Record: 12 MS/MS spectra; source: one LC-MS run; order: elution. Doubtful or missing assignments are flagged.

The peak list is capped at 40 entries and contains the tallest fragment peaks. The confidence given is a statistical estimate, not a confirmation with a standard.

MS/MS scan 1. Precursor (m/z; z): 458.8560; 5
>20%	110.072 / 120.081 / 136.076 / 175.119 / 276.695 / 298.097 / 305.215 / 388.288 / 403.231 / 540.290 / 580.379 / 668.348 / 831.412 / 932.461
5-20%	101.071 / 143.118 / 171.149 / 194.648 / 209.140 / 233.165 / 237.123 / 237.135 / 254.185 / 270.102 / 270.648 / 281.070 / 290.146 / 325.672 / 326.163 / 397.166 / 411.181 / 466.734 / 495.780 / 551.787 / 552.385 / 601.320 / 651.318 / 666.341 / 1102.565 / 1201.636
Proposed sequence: K[TMTpro]FIC[Carbamidomethyl]HVVGITYQHIDR - 85% / [TMTpro]-KFIC[Carbamidomethyl]HVVGITYQHIDR - 10%
Mass error: +2.6 ppm
Observed mass: 2289.244 Da
Peak labels, taking the likeliest candidate: 175.119 = y1+, 290.146 = y2+, 403.231 = y3+, 540.290 = y4+, 270.648 = y4++, 668.348 = y5+, 831.412 = y6+, 932.461 = y7+, 466.734 = y7++, 1102.565 = y9+, 551.787 = y9++, 1201.636 = y10+, 601.320 = y10++, 580.379 = b2+, 495.780 = b5++, 651.318 = y5-NH3+, 325.672 = y5-H2O++, 326.163 = y5-NH3++, 552.385 = a2+, 209.140 = internal HV-CO, 237.135 = internal HV, 270.102 = internal C[Carbamidomethyl]H-CO, 298.097 = internal C[Carbamidomethyl]H, 397.166 = internal C[Carbamidomethyl]HV, 411.181 = internal IC[Carbamidomethyl]H, 101.071 = imm(Q), 110.072 = imm(H), 120.081 = imm(F), 136.076 = imm(Y), 305.215 = intact tag

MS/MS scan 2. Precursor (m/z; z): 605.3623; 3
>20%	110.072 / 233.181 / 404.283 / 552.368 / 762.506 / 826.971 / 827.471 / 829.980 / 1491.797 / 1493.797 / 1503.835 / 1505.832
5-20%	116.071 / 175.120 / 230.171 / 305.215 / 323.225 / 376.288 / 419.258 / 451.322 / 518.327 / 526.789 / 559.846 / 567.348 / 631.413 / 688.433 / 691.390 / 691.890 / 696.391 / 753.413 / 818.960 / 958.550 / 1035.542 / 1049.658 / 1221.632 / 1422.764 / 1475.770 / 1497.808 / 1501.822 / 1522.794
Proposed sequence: [TMTpro]-VYEGE[Methyl]RPLTK[TMTpro] - 80% / [TMTpro]-VYEGER[Methyl]PLTK[TMTpro] - 10%
Observed mass: 1813.065 Da
Peak labels, taking the likeliest candidate: 451.322 = y1+, 552.368 = y2+, 762.506 = y4+, 559.846 = y7++, 404.283 = b1+, 567.348 = b2+, 696.391 = b3+, 753.413 = b4+, 526.789 = b6++, 1035.542 = b6-NH3+, 376.288 = a1+, 305.215 = intact tag

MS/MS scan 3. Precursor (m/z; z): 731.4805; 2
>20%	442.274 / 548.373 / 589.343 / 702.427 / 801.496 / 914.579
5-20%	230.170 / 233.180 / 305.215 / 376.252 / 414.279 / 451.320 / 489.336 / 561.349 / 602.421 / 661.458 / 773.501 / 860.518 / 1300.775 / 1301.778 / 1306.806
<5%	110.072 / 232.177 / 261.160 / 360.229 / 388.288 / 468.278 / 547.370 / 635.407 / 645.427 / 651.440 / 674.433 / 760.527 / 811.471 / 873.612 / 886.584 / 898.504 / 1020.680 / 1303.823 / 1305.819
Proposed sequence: [TMTpro]-HFLVIPK[TMTpro] - 99%
Mass error: +6.8 ppm
Observed mass: 1460.946 Da
Peak labels: 451.320 = y1+, 548.373 = y2+, 661.458 = y3+, 760.527 = y4+, 873.612 = y5+, 1020.680 = y6+, 442.274 = b1+, 589.343 = b2+, 702.427 = b3+, 801.496 = b4+, 914.579 = b5+, 414.279 = a1+, 561.349 = a2+, 674.433 = a3+, 773.501 = a4+, 886.584 = a5+, 261.160 = internal FL, 360.229 = internal FLV, 110.072 = imm(H), 305.215 = intact tag

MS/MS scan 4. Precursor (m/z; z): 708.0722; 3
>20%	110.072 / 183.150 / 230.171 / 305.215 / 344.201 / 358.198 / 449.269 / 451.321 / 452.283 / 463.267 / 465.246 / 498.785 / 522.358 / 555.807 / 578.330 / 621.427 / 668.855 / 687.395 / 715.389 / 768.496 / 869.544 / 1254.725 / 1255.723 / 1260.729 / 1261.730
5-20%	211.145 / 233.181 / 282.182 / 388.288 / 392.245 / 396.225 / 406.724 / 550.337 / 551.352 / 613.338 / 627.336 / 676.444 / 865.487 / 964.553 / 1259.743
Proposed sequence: [TMTpro]-C[Carbamidomethyl]LHPLANE[Methyl]TFVAK[TMTpro] - 90%
Mass error: +2.2 ppm
Observed mass: 2121.195 Da
Peak labels: 451.321 = y1+, 522.358 = y2+, 621.427 = y3+, 768.496 = y4+, 869.544 = y5+, 465.246 = b1+, 578.330 = b2+, 715.389 = b3+, 358.198 = b3++, 406.724 = b4++, 463.267 = b5++, 498.785 = b6++, 555.807 = b7++, 627.336 = b8++, 668.855 = b9-H2O++, 550.337 = a2+, 687.395 = a3+, 183.150 = internal PL-CO, 211.145 = internal PL, 282.182 = internal PLA, 396.225 = internal PLAN, 110.072 = imm(H), 305.215 = intact tag

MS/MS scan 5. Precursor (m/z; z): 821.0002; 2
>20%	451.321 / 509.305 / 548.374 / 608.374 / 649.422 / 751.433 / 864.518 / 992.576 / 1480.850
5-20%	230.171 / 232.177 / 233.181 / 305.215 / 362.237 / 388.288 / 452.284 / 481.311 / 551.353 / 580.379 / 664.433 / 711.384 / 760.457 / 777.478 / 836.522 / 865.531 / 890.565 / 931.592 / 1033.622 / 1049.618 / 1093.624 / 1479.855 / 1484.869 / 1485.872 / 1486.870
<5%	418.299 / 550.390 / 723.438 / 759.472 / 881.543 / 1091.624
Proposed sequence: [TMTpro]-GFVE[Methyl]IQTPK[TMTpro] - 90%
Mass error: +3.9 ppm
Observed mass: 1639.986 Da
Peak labels: 451.321 = y1+, 548.374 = y2+, 649.422 = y3+, 777.478 = y4+, 890.565 = y5+, 1033.622 = y6+, 362.237 = b1+, 509.305 = b2+, 608.374 = b3+, 751.433 = b4+, 864.518 = b5+, 992.576 = b6+, 1093.624 = b7+, 759.472 = y4-H2O+, 760.457 = y4-NH3+, 481.311 = a2+, 580.379 = a3+, 723.438 = a4+, 836.522 = a5+, 305.215 = intact tag

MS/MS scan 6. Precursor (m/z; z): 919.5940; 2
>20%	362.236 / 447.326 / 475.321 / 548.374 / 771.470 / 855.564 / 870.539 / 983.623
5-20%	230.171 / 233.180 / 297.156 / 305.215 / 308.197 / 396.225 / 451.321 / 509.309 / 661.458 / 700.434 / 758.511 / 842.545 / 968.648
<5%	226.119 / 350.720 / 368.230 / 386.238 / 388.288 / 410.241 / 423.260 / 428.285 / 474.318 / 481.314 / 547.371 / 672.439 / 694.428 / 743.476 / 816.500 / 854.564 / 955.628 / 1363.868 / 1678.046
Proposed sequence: [TMTpro]-GIPQAVLPPLPK[TMTpro] - 99%
Mass error: +2.6 ppm
Observed mass: 1837.173 Da
Peak labels: 451.321 = y1+, 548.374 = y2+, 661.458 = y3+, 758.511 = y4+, 855.564 = y5+, 968.648 = y6+, 1363.868 = y10+, 362.236 = b1+, 475.321 = b2+, 700.434 = b4+, 771.470 = b5+, 870.539 = b6+, 983.623 = b7+, 447.326 = a2+, 672.439 = a4+, 743.476 = a5+, 842.545 = a6+, 955.628 = a7+, 226.119 = internal PQ, 297.156 = internal PQA, 308.197 = internal LPP, 396.225 = internal PQAV, 410.241 = internal IPQA, 509.309 = internal PQAVL, 305.215 = intact tag

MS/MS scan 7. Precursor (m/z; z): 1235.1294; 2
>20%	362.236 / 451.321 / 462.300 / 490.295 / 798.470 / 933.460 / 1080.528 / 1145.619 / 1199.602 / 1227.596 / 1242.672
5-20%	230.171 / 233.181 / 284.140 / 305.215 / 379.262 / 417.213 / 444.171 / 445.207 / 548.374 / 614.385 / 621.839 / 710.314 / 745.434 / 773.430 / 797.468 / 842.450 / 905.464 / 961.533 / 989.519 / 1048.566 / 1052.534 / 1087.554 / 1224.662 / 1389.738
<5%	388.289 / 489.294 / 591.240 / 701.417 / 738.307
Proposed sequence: [TMTpro]-GQPWC[Carbamidomethyl]FFPPSYPSYK[TMTpro] - 99%
Mass error: -1.7 ppm
Observed mass: 2468.244 Da
Peak labels: 451.321 = y1+, 614.385 = y2+, 701.417 = y3+, 798.470 = y4+, 961.533 = y5+, 1048.566 = y6+, 1145.619 = y7+, 1242.672 = y8+, 621.839 = y8++, 1389.738 = y9+, 362.236 = b1+, 490.295 = b2+, 773.430 = b4+, 933.460 = b5+, 1080.528 = b6+, 1227.596 = b7+, 1224.662 = y8-H2O+, 462.300 = a2+, 745.434 = a4+, 905.464 = a5+, 1052.534 = a6+, 1199.602 = a7+, 284.140 = internal PW, 444.171 = internal PWC[Carbamidomethyl], 445.207 = internal PPSY, 591.240 = internal PWC[Carbamidomethyl]F, 738.307 = internal PWC[Carbamidomethyl]FF, 305.215 = intact tag

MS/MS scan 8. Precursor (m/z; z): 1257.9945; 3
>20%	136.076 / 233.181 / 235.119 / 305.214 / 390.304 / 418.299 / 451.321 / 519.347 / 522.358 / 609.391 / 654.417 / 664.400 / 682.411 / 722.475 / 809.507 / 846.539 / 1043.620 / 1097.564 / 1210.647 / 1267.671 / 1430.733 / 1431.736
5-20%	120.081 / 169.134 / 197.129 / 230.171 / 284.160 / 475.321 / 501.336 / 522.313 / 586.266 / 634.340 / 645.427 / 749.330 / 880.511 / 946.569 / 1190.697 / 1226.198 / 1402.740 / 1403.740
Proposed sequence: [TMTpro]-LTYPTC[Carbamidomethyl]GIGYPVSSAFAFQNTFPHSISAK[TMTpro] with an M+2 precursor - 98%
Observed mass: 3770.962 Da (M+2 peak)
Peak labels: 451.321 = y1+, 522.358 = y2+, 609.391 = y3+, 722.475 = y4+, 809.507 = y5+, 946.569 = y6+, 1043.620 = y7+, 522.313 = y7++, 1190.697 = y8+, 418.299 = b1+, 519.347 = b2+, 682.411 = b3+, 880.511 = b5+, 1097.564 = b7+, 1210.647 = b8+, 1267.671 = b9+, 1430.733 = b10+, 501.336 = b2-H2O+, 664.400 = b3-H2O+, 390.304 = a1+, 654.417 = a3+, 1402.740 = a10+, 169.134 = internal PV-CO, 197.129 = internal PV, 235.119 = internal PH, 284.160 = internal PVS, 586.266 = internal PTC[Carbamidomethyl]GIG, 120.081 = imm(F), 136.076 = imm(Y), 305.214 = intact tag, 1403.740 = a10+ iso1, 1431.736 = b10+ iso1

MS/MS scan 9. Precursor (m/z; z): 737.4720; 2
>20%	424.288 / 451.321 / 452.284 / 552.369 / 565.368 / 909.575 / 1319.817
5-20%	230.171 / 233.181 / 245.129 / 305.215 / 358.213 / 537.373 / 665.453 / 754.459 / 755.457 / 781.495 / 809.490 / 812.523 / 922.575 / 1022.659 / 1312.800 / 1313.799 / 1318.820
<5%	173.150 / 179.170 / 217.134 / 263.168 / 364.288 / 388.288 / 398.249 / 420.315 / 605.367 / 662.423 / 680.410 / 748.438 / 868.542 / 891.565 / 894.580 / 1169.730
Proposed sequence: [TMTpro]-FLPFLTK[TMTpro] - 99%
Mass error: +2.9 ppm
Observed mass: 1472.929 Da
Peak labels: 451.321 = y1+, 552.369 = y2+, 665.453 = y3+, 812.523 = y4+, 909.575 = y5+, 1022.659 = y6+, 452.284 = b1+, 565.368 = b2+, 662.423 = b3+, 809.490 = b4+, 922.575 = b5+, 398.249 = y4-NH3++, 891.565 = y5-H2O+, 424.288 = a1+, 537.373 = a2+, 781.495 = a4+, 894.580 = a5+, 217.134 = internal PF-CO, 245.129 = internal PF, 358.213 = internal LPF, 305.215 = intact tag

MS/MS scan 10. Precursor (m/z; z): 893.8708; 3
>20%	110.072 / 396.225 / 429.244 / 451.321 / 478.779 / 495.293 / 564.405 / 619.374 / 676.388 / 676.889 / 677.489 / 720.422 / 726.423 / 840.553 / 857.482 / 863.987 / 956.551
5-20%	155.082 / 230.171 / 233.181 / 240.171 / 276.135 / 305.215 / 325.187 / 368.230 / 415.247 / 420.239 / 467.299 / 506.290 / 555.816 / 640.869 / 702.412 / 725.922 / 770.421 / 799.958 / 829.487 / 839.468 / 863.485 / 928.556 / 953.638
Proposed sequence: [TMTpro]-NSLTHVPGIGAVFQIYIIK[TMTpro] with an M+1 precursor - 99%
Observed mass: 2678.591 Da (M+1 peak)
Peak labels: 451.321 = y1+, 564.405 = y2+, 677.489 = y3+, 840.553 = y4+, 953.638 = y5+, 506.290 = b2+, 619.374 = b3+, 720.422 = b4+, 857.482 = b5+, 429.244 = b5++, 956.551 = b6+, 478.779 = b6++, 555.816 = b8++, 640.869 = b10++, 676.388 = b11++, 725.922 = b12++, 863.485 = b14++, 702.412 = b4-H2O+, 839.468 = b5-H2O+, 420.239 = b5-H2O++, 829.487 = a5+, 928.556 = a6+, 155.082 = internal PG, 276.135 = internal FQ, 325.187 = internal PGIG, 396.225 = internal PGIGA, 495.293 = internal PGIGAV, 110.072 = imm(H), 305.215 = intact tag, 676.889 = b11++ iso1, 726.423 = b12++ iso1, 863.987 = b14++ iso1

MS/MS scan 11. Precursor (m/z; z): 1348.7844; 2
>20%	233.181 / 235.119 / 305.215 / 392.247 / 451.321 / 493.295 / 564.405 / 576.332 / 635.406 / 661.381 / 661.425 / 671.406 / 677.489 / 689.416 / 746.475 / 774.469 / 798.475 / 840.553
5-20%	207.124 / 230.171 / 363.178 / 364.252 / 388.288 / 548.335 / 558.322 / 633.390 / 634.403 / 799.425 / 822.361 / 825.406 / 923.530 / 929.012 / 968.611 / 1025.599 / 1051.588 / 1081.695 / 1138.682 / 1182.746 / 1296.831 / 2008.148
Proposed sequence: [TMTpro]-SPSIPHQYWLTLQYLLK[TMTpro] with an M+1 precursor - 99%
Observed mass: 2695.554 Da (M+1 peak)
Peak labels: 451.321 = y1+, 564.405 = y2+, 677.489 = y3+, 840.553 = y4+, 968.611 = y5+, 1081.695 = y6+, 1182.746 = y7+, 392.247 = b1+, 576.332 = b3+, 689.416 = b4+, 923.530 = b6+, 1051.588 = b7+, 558.322 = b3-H2O+, 671.406 = b4-H2O+, 799.425 = b11-NH3++, 364.252 = a1+, 548.335 = a3+, 661.425 = a4+, 207.124 = internal PH-CO, 235.119 = internal PH, 363.178 = internal PHQ, 825.406 = internal PHQYWL, 305.215 = intact tag

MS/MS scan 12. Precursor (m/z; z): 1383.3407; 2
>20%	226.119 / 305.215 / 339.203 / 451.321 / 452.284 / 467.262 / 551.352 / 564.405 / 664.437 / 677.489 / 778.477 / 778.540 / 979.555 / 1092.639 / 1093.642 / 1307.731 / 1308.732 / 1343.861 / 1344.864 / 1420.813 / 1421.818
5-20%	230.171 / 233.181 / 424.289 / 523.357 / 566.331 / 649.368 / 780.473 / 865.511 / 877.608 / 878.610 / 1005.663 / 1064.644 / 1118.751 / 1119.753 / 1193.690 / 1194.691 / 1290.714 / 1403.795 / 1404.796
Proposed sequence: [TMTpro]-FVLNSNITNIPQIQVTLLK[TMTpro] with an M+2 precursor - 99%
Observed mass: 2764.667 Da (M+2 peak)
Peak labels: 451.321 = y1+, 564.405 = y2+, 677.489 = y3+, 778.540 = y4+, 877.608 = y5+, 1005.663 = y6+, 1118.751 = y7+, 1343.861 = y9+, 452.284 = b1+, 551.352 = b2+, 664.437 = b3+, 778.477 = b4+, 865.511 = b5+, 979.555 = b6+, 1092.639 = b7+, 1193.690 = b8+, 1307.731 = b9+, 1420.813 = b10+, 1290.714 = b9-NH3+, 1403.795 = b10-NH3+, 424.289 = a1+, 523.357 = a2+, 1064.644 = a7+, 226.119 = internal PQ, 339.203 = internal IPQ, 467.262 = internal PQIQ, 566.331 = internal PQIQV, 305.215 = intact tag, 878.610 = y5+ iso1, 1093.642 = b7+ iso1, 1119.753 = y7+ iso1, 1194.691 = b8+ iso1, 1308.732 = b9+ iso1, 1344.864 = y9+ iso1, 1404.796 = b10-NH3+ iso1, 1421.818 = b10+ iso1

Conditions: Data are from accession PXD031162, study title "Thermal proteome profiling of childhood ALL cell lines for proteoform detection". Taxonomy: Homo sapiens. Sample conditions: material: cells; health: childhood B cell precursor acute lymphoblastic leukemia; extract: soluble protein after heat treatment; fraction: 56. Protein cleavage by trypsin. Mass spectrometer: Q Exactive HF. Fragmentation method: HCD.